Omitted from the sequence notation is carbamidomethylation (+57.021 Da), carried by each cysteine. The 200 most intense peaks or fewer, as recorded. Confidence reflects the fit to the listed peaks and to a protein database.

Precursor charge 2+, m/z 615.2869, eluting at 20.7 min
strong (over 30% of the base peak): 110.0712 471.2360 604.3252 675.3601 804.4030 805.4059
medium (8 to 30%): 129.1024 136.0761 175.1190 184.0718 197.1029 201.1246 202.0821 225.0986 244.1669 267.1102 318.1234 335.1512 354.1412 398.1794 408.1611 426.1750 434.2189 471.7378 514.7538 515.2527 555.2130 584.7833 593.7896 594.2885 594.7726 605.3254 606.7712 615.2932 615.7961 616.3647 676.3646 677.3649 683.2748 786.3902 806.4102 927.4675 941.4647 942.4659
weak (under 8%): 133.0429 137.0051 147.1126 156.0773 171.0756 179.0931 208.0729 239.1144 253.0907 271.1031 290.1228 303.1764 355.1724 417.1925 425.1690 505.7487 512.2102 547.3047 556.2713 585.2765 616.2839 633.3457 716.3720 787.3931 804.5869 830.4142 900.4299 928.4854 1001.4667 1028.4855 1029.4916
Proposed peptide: (carb)-GTSHEAGIVCR (good)
Mods: carbamylation on the N-terminus | Molecular formula: C48H80N18O18S | Calculated mass: 1228.5619 Da | Intensity explained: 77% | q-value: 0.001 | From protein: Cholesteryl ester transfer protein (CETP, P11597) | Neutral mass: 1228.559 Da
Peak assignments:
imm. H: 110.0712
imm. C(cam): 133.0429
y1: 175.1190
b2-H2O: 184.0718
int. SH-CO: 197.1029
b2: 202.0821
int. SH: 225.0986
int. HE-CO: 239.1144
int. HE: 267.1102
b3-H2O: 271.1031
y2-NH3: 318.1234
y2: 335.1512
int. SHE: 354.1412
a4: 398.1794
b4-H2O: 408.1611
y3-NH3: 417.1925
b4: 426.1750
y3: 434.2189
y8++: 471.2360
y8++ M+1: 471.7378
y9-H2O++: 505.7487
y9++: 514.7538
y9++ M+1: 515.2527
y4: 547.3047
b5: 555.2130
y10-H2O++: 556.2713
y5: 604.3252
y5 M+1: 605.3254
parent-NH3++: 606.7712
parent++: 615.2932
parent++ M+1: 615.7961
y6: 675.3601
y6 M+1: 676.3646
y6 M+2: 677.3649
b7: 683.2748
y7-H2O: 786.3902
y7-H2O M+1: 787.3931
y7: 804.4030
y7 M+1: 805.4059
y7 M+2: 806.4102
y8: 941.4647
y8 M+1: 942.4659
y9: 1028.4855
y9 M+1: 1029.4916

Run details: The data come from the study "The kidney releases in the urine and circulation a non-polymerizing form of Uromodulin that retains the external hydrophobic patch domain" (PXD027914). The sample analysed here came from Homo sapiens. Sample conditions: material: urine; method: Orbitrap Exploris 480, FAIMS 3 compensation voltages, 180 min gradient. Digestion: trypsin. Fragmented using HCD.